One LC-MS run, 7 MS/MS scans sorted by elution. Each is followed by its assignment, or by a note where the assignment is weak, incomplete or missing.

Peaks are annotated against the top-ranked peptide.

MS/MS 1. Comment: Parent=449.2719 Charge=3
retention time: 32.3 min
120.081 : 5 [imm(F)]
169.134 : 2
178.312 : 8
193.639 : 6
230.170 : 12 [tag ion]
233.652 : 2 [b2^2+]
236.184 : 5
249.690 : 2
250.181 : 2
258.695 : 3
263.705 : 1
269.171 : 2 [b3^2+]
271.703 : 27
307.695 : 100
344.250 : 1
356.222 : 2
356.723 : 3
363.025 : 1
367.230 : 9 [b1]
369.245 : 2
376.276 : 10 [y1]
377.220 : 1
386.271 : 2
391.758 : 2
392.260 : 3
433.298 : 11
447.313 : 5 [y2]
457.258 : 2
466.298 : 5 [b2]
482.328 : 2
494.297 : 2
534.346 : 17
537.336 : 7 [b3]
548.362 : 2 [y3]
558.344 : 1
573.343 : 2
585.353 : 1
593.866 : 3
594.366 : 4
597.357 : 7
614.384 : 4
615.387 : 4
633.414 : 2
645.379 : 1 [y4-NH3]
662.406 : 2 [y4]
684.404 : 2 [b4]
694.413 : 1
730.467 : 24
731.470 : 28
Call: (tmt)-HVAFNTAK(tmt)
Estimated probability: 0.90
Monoisotopic mass: 1344.7920 Da
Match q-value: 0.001
Measured neutral mass: 1344.794 Da
Residues the ladder does not order: none
Likely interfering peptide: (tmt)-RLDPVTGK(tmt) [z=3] - y2 433.298, y3 534.346, b3 614.384, y4 633.414, y5 730.467

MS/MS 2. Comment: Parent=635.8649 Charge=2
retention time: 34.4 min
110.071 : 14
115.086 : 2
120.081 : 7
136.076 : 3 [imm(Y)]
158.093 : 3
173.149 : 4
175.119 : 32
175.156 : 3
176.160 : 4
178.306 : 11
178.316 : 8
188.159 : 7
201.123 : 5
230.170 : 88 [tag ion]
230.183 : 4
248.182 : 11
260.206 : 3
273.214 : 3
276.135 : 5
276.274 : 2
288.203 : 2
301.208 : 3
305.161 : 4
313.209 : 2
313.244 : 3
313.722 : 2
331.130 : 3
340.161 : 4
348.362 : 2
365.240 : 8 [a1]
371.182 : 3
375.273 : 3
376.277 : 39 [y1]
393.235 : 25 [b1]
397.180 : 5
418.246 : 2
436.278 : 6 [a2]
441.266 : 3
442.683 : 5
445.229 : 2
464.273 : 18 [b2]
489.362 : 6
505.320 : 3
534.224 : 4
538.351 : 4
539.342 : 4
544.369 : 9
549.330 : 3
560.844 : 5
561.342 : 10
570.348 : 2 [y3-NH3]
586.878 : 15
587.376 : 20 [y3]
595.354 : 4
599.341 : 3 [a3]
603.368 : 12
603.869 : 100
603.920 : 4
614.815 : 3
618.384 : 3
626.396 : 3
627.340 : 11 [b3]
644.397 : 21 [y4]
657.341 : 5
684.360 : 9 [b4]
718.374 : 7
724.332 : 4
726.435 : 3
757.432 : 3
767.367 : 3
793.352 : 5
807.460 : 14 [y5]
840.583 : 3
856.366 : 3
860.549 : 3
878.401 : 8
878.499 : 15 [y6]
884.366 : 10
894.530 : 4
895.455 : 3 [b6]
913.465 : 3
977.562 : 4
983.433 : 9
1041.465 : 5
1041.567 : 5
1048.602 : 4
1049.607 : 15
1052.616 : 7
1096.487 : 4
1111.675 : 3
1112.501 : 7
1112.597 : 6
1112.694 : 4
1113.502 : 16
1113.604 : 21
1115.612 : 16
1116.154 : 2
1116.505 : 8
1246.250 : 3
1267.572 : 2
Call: (tmt)-YAYGPNK(tmt)
Estimated probability: 0.95
Monoisotopic mass: 1269.7123 Da
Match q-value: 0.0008
Organism: Arabidopsis thaliana
Measured neutral mass: 1269.715 Da
Residues the ladder does not order: P5-N6

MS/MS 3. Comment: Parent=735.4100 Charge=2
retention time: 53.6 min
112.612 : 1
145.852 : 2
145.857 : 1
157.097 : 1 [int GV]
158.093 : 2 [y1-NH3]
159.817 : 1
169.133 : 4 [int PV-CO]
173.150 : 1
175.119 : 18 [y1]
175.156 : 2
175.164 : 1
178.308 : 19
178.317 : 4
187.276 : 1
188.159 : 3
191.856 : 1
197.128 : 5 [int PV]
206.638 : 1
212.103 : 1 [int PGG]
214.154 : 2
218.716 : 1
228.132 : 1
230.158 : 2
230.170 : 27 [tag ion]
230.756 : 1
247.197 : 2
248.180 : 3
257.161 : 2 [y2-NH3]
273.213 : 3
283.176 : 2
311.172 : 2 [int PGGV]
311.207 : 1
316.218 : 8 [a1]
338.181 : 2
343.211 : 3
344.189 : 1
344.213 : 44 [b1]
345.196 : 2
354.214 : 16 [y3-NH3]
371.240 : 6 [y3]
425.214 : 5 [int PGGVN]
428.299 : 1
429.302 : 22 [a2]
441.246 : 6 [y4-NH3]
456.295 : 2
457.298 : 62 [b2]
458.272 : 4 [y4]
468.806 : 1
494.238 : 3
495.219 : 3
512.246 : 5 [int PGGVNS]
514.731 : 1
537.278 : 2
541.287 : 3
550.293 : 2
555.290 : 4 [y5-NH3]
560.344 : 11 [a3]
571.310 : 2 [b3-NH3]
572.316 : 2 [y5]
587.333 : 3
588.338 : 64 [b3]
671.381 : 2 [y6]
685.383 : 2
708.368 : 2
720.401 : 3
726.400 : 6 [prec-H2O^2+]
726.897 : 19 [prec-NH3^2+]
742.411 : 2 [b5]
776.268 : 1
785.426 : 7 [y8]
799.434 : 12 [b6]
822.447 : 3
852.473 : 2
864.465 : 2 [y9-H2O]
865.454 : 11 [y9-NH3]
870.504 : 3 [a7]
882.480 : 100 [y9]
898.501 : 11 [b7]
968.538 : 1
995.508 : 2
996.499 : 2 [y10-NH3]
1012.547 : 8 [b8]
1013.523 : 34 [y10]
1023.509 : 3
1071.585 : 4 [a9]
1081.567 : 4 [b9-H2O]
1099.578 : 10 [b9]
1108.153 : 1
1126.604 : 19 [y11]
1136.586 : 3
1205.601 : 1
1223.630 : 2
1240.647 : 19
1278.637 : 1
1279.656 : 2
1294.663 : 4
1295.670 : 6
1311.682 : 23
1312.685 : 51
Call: (tmt)-NLMPGGVNSPVR
Estimated probability: 0.99
Monoisotopic mass: 1468.8023 Da
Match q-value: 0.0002
Measured neutral mass: 1468.805 Da
Residues the ladder does not order: P10-V11

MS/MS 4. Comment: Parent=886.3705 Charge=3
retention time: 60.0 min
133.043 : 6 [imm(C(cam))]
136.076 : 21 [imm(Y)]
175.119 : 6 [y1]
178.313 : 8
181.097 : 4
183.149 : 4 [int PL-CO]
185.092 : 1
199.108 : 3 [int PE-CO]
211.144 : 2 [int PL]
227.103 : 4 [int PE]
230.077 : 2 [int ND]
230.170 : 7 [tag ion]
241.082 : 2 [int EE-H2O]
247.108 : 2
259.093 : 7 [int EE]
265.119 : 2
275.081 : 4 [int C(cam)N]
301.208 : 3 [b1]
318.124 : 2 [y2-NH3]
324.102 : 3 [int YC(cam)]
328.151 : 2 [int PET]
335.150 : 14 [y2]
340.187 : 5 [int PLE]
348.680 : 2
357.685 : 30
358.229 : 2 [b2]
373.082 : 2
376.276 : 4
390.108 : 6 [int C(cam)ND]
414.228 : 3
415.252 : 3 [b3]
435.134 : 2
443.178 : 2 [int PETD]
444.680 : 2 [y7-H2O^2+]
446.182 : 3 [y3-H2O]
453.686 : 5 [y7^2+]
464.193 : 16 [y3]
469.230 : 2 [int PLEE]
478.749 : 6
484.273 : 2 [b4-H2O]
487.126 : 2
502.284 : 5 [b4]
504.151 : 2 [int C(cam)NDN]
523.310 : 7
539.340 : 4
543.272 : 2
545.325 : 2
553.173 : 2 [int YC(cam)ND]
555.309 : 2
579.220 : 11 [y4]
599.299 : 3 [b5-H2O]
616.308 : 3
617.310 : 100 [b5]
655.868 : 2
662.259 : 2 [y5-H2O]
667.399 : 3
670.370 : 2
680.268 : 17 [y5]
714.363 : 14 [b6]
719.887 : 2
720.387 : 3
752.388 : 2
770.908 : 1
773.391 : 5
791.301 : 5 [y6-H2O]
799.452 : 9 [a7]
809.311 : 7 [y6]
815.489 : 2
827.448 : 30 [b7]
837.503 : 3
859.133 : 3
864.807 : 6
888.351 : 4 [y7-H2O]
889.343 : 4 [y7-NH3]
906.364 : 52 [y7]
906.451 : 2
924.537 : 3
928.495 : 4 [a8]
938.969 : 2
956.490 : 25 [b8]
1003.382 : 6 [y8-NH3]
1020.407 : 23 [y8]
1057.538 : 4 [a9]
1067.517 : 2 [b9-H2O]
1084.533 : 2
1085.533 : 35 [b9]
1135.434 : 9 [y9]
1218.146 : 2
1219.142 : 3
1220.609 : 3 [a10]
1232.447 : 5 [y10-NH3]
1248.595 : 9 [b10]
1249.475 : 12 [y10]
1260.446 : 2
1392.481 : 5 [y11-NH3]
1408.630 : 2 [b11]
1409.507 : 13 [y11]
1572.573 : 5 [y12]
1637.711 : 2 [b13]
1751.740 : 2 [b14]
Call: (tmt)-AGGSDPLEEYC(cam)NDNPETDEC(cam)R
Estimated probability: 0.99
Monoisotopic mass: 2656.0856 Da
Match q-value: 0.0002
Organism: Arabidopsis thaliana
Measured neutral mass: 2656.090 Da
Residues the ladder does not order: none

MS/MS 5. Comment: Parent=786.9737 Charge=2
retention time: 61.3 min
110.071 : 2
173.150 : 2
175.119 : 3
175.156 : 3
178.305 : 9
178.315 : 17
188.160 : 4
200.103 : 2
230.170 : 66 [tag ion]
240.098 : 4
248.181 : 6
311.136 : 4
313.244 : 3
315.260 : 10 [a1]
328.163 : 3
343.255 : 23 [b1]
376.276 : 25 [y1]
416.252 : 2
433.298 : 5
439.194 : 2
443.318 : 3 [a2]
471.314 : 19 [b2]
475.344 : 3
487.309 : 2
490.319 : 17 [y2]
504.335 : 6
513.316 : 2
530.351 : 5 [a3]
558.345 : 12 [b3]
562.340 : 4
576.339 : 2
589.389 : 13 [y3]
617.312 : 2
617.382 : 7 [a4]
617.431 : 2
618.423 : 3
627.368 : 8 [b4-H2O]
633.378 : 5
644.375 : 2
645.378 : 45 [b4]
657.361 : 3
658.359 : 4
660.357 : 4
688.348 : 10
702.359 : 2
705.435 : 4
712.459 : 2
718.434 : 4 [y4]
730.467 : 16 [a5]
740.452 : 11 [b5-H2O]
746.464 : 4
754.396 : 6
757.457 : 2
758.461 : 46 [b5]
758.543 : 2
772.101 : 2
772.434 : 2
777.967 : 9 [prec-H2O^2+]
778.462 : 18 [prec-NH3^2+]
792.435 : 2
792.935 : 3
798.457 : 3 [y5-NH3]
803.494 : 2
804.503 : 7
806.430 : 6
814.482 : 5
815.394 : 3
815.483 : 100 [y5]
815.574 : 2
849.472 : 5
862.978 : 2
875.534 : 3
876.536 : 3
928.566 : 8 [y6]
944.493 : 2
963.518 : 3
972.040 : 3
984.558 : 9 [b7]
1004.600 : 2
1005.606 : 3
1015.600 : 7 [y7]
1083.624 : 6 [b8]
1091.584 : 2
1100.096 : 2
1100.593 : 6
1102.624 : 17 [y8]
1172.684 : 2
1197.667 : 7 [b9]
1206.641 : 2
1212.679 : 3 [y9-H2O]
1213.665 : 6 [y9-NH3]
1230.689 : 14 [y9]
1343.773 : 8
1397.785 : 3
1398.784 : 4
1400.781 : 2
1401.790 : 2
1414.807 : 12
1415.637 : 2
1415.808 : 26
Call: (tmt)-LQSSIPEVNK(tmt)
Estimated probability: 0.50
Could also be: (tmt)-LQSSLPEVNK(tmt), probability 0.50
Measured neutral mass: 1571.933 Da

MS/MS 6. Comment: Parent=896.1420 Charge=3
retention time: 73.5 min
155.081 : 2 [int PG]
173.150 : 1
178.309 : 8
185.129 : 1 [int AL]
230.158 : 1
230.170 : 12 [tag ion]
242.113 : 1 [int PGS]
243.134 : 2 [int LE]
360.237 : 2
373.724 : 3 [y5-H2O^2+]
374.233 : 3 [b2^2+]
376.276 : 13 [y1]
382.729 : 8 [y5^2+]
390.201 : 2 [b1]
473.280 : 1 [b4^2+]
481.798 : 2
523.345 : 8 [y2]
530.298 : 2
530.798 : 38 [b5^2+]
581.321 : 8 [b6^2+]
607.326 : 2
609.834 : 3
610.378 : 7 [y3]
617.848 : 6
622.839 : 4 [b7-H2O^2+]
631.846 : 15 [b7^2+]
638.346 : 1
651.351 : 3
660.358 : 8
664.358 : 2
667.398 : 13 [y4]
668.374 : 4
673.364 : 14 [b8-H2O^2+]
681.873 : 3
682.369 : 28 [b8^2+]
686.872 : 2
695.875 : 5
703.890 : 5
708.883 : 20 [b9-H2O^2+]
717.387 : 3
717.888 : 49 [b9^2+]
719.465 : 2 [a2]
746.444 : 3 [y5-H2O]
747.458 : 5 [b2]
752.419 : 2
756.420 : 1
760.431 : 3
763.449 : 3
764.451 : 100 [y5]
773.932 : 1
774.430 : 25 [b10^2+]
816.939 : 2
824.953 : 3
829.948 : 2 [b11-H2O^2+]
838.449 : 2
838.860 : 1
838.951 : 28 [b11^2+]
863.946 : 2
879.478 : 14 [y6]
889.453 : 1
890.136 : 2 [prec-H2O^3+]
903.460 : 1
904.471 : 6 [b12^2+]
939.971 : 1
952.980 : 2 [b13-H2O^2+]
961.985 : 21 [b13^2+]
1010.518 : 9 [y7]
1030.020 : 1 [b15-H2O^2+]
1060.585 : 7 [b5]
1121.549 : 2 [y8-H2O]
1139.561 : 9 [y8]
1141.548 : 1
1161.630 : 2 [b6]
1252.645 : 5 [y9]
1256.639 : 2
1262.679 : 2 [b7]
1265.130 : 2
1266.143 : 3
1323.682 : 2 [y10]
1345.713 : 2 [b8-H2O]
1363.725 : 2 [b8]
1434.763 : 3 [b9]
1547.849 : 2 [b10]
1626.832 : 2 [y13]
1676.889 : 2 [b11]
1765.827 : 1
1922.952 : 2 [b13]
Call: (tmt)-C(cam)K(tmt)PTDTTTALEMDPGSFK(tmt)
Estimated probability: 0.99
Monoisotopic mass: 2685.3962 Da
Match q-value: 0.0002
Measured neutral mass: 2685.404 Da
Residues the ladder does not order: P3-T4

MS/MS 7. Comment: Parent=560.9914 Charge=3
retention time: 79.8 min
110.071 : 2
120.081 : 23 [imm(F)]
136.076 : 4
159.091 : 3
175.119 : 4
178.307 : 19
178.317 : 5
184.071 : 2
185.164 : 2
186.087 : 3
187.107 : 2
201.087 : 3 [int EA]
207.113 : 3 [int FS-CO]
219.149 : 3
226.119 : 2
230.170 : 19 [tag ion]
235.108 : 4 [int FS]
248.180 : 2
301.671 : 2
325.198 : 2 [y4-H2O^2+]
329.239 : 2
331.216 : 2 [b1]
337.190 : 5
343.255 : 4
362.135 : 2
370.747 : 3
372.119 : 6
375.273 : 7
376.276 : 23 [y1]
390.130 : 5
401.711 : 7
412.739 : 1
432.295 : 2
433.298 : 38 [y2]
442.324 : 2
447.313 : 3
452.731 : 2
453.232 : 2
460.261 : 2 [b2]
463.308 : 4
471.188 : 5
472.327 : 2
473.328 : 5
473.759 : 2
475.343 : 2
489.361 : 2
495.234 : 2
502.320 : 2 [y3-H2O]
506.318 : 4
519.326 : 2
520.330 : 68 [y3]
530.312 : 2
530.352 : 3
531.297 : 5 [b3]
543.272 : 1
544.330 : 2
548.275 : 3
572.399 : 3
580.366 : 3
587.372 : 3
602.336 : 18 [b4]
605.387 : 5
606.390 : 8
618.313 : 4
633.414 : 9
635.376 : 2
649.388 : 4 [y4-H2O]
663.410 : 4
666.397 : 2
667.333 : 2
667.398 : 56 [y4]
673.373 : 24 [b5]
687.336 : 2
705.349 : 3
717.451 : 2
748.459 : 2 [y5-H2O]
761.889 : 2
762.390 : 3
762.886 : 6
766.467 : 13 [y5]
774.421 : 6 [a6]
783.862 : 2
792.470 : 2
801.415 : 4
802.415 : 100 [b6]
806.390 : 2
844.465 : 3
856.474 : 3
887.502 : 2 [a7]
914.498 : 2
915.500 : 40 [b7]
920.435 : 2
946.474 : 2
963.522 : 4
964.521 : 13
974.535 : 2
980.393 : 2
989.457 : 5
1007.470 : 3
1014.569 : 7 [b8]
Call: (tmt)-TEAAAEIVFSGK(tmt)
Estimated probability: 0.99
Monoisotopic mass: 1679.9500 Da
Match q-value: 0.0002
Measured neutral mass: 1679.952 Da
Residues the ladder does not order: none

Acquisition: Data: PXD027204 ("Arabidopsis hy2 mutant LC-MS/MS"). The sample is from Arabidopsis thaliana. Seedlings lysed in urea/SDS buffer, FASP digestion, TMT6 labelling, offline pre-fractionation on Ultimate 3000, nano-LC-MS/MS on Orbitrap Fusion Lumos with EASY-nLC; Proteome Discoverer 2.1 and Scaffold Q+. The sample: strain: Col-4; material: seedlings; genotype: wild type; medium: half-strength Murashige and Skoog, 1% sucrose, agar; fraction: 5. The protease here was trypsin. MS/MS on Orbitrap Fusion Lumos, fragmentation by HCD.